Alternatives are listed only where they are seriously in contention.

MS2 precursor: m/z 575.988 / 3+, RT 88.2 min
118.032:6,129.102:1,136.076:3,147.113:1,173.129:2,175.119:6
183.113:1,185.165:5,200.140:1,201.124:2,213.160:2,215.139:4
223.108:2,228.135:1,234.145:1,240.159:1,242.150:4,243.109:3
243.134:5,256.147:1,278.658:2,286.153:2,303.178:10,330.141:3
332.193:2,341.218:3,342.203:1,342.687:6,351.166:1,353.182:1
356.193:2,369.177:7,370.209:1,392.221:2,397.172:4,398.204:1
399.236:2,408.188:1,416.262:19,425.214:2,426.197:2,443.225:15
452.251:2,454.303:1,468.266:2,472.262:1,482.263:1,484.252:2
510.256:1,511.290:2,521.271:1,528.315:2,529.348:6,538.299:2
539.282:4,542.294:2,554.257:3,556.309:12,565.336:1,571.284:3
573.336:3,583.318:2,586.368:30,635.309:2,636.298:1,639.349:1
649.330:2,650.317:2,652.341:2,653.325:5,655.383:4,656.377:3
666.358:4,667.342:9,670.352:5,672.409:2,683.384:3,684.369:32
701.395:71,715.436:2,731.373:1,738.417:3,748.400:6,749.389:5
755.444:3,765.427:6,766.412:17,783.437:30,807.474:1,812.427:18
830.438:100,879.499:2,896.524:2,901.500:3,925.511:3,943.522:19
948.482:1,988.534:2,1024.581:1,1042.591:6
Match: LSNQLQVIEN(deam)GIIQR
Est. probability: 0.99
Modifications: deamidation on N10; Chemical formula: C74H128N22O25; Monoisotopic mass: 1724.9421 Da; Source protein: Shugoshin (SGO1, Q08490); Residues: 97-111; Order not shown by the fragments: L1-S2, N3-Q4
Fragment annotation: y7 at 830.44 | y6 at 701.40 | b6 at 684.37 | y5 at 586.37 | b7 at 783.44 | y3 at 416.26 | y8 at 943.52 | y7-H2O at 812.43 | b7-NH3 at 766.41 | b4 at 443.23 | b5 at 556.31 | y2 at 303.18 | b6-NH3 at 667.34 | y6-NH3 2+ at 342.69 | y4 at 529.35 | b7-H2O at 765.43 | y9 at 1042.59 | y1 at 175.12 | internal IE at 243.13 | internal VI-CO at 185.17 | b5-NH3 at 539.28 | b6-H2O at 666.36 | internal QL at 242.15 | internal IE-CO at 215.14 | internal SNQ at 330.14 | internal NQ at 243.11 | internal LQV at 341.22 | a7 at 755.44 | a6 at 656.38 | y8-H2O at 925.51 | y2-NH3 at 286.15 | internal VI at 213.16 | b4-NH3 at 426.20 | b8 at 896.52 | a5 at 528.32 | b2 at 201.12 | b5-H2O at 538.30 | y3-NH3 at 399.24 | internal NQLQ at 484.25 | b4-H2O at 425.21 | internal NQL at 356.19 | b8-NH3 at 879.50 | a2 at 173.13 | internal QLQ at 370.21 | internal QV at 228.14 | y9-H2O at 1024.58 | internal QV-CO at 200.14 | internal VIE at 342.20 | internal LQVI at 454.30 | y8 2+ at 472.26 | b2-H2O at 183.11

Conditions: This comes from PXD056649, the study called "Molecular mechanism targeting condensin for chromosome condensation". The specimen is from Saccharomyces cerevisiae. Crosslinking mass spectrometry of recombinant budding yeast proteins to map how the shugoshin Sgo1 binds the condensin subunit Ycg1. Full-length Sgo1 with the condensin holo-complex, and an Sgo1 fragment (350-590) with a Ycg1-Brn1 subcomplex, were crosslinked with BS3 or EDC and the crosslinked bands were digested and analysed. Purified proteins crosslinked with BS3 (or EDC/NHS), resolved by SDS-PAGE, bands reduced, alkylated, digested with GluC plus trypsin or trypsin only; EASY-Spray 50 cm C18 nanoLC, Orbitrap Fusion Lumos, high/high MS and MS2 in Orbitrap. Experimental condition: material: recombinant full-length Sgo1 with condensin holo-complex; treatment: BS3 crosslinking; extract: gel band, GluC then trypsin digest. Peptides were generated by digestion with trypsin. Mass spectrometer: Orbitrap Fusion Lumos.